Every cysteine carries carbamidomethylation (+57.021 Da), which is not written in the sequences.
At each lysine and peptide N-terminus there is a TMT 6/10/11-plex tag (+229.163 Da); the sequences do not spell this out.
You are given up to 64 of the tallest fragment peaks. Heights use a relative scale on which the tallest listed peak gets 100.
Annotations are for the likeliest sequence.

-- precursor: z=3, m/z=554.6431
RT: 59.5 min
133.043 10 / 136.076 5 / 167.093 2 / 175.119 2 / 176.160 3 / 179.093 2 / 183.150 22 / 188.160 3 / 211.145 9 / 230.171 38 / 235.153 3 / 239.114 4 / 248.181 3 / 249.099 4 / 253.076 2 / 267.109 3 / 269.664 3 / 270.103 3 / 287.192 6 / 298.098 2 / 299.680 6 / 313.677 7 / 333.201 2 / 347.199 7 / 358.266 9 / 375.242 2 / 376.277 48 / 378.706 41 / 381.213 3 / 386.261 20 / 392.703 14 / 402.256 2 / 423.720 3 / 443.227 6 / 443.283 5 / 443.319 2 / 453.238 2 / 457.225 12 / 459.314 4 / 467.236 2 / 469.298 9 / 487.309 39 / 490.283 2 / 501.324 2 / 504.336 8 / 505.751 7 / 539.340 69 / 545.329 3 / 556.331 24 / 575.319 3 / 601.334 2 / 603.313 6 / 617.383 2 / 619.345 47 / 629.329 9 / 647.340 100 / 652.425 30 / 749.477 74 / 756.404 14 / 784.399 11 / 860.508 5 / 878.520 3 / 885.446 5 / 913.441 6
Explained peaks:
- 376.277: y1 +K
- 539.340: y2 +Y
- 652.425: y3 +L
- 749.477: y4 +P
- 375.242: y4^2
- 878.520: y5 +E
- 287.192: b1 +G
- 386.261: b2 +V
- 487.309: b3 +T
- 647.340: b4 +C
- 784.399: b5 +H
- 392.703: b5^2
- 913.441: b6 +E
- 457.225: b6^2
- 505.751: b7^2 +P
- 860.508: y5-H2O
- 469.298: b3-H2O
- 629.329: b4-H2O
- 358.266: a2
- 459.314: a3
- 619.345: a4
- 756.404: a5
- 885.446: a6
- 183.150: internal PL-CO
- 211.145: internal PL
- 239.114: internal HE-CO
- 249.099: internal HE-H2O
- 267.109: internal HE
- 270.103: internal CH-CO
- 298.098: internal CH
- 133.043: immonium C(cam)
- 136.076: immonium Y
- 230.171: tag ion
Best match: GVTCHEPLYK
ID confidence: 99%
Modified residues: only the fixed ones
Elemental formula: C69[13C]8H122N16[15N]2O20S
Calculated monoisotopic mass: 1660.9013 Da
Precursor error: +3.7 ppm
From protein: Contactin-associated protein 1 (Cntnap1, O54991)
Location: 574-583
Precursor neutral mass: 1660.907 Da

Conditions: The sample comes from Mus musculus. Recorded for this sample: material: spinal cord, Triton X-100 insoluble fraction; extract: 0.5% Triton X-100 insoluble fraction. The peptides result from digestion with trypsin. Tandem mass spectra were obtained on Orbitrap Fusion Lumos.